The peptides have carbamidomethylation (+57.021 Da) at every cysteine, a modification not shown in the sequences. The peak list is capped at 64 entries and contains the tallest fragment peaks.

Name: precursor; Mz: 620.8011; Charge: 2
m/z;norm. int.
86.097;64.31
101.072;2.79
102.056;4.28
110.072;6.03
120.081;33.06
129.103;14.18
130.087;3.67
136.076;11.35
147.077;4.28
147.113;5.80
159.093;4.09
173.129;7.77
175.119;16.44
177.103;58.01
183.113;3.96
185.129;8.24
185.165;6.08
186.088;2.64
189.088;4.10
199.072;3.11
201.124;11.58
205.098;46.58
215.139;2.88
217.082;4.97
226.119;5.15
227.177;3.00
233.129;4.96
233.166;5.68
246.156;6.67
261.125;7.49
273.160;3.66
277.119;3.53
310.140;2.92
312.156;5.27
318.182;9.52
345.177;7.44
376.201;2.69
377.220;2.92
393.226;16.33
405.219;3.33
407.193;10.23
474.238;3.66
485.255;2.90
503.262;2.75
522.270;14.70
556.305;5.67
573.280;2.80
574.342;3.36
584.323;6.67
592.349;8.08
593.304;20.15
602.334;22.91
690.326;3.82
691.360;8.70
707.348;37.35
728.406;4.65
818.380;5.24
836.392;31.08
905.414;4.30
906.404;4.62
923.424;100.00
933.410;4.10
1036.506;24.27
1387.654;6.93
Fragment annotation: 175.12 -> y1 +R; 246.16 -> y2 +A; 393.23 -> y3 +F; 522.27 -> y4 +E; 593.30 -> y5 +A; 707.35 -> y6 +N; 836.39 -> y7 +E; 923.42 -> y8 +S; 1036.51 -> y9 +L; 205.10 -> b2 +GF; 318.18 -> b3 +L; 405.22 -> b4 +S; 376.20 -> y3-NH3; 690.33 -> y6-NH3; 818.38 -> y7-H2O; 905.41 -> y8-H2O; 906.40 -> y8-NH3; 177.10 -> a2; 377.22 -> a4; 173.13 -> int LS-CO; 183.11 -> int LS-H2O; 186.09 -> int NA; 189.09 -> int SE-CO; 199.07 -> int SE-H2O; 201.12 -> int LS; 217.08 -> int SE; 277.12 -> int EF; 86.10 -> imm. L/I; 102.06 -> imm. E; 120.08 -> imm. F
Shortlist:
  GFLSENAEFAR	99%
Calculated mass: 1239.5884 Da
Precursor error: -0.6 ppm
Share of listed intensity explained: 73%
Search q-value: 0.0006
Protein match: Pyruvate carboxylase (SMACR_05967, A0A8S8ZUM7)
Protein's organism: Sordaria macrospora
Precursor neutral mass: 1239.588 Da
Order not fixed by the main ion series: G1-F2

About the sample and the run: Biological source: Sordaria macrospora. Experimental condition: material: mycelium; medium: Sordaria Westergaard's medium with 50 nM biotin and 40 mg/L arginine; time: 4 days growth; treatment: biotin boost 10 µM, 30 min; extract: biotin affinity purification (Strep-Tactin). Protein cleavage by trypsin. Recorded on Q Exactive HF. Processing: isotope clusters collapsed and converted to charge 1; other peaks left as measured.